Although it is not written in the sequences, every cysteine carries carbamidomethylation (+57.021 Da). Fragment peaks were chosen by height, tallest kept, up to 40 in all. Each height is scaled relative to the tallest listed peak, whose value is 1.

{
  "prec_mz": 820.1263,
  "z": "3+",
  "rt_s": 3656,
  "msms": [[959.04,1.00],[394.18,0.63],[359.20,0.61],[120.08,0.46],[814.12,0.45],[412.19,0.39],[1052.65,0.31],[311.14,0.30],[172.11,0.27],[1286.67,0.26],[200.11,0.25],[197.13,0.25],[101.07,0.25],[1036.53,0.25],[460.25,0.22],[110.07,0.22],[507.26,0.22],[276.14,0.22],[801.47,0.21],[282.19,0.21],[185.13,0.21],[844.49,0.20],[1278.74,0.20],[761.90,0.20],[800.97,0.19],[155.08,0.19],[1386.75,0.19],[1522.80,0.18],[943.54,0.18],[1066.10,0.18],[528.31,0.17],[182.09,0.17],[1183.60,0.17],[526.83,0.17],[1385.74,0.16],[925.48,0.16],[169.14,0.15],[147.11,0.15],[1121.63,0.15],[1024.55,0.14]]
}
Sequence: QAQTLPAILHVDEVDALLATPDK
Reliability: probable
Chemical formula: C109H180N28O36
Precursor mass error: +18.5 ppm
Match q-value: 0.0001
Order not shown by the fragments: Q1-A2, T4-L5, P6-L9, D12-A19, P21-D22
Fragment annotation: 101.07 a1, 110.07 imm H, 147.11 y1, 172.11 a2, 182.09 b2-H2O, 185.13 internal AI, 200.11 b2, 282.19 internal LPA, 311.14 b3-NH3, 359.20 y3, 412.19 b4-NH3, 460.25 y4, 528.31 b10-H2O(2+), 761.90 y14(2+), 814.12 parent-H2O(3+), 959.04 y18(2+), 1066.10 y20(2+), 1121.63 y21-NH3(2+), 1286.67 y12, 1385.74 y13, 1386.75 y13+i, 1522.80 y14

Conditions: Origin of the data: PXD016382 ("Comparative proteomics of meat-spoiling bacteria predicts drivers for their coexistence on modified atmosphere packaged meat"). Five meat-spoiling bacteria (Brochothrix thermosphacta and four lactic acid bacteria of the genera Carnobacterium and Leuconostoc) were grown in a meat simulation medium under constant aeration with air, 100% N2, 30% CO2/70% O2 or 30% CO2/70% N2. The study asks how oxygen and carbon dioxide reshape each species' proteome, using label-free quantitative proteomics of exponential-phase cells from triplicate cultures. Proteolysis was carried out with trypsin. Mass spectrometer Q Exactive HF-X, fragmentation HCD.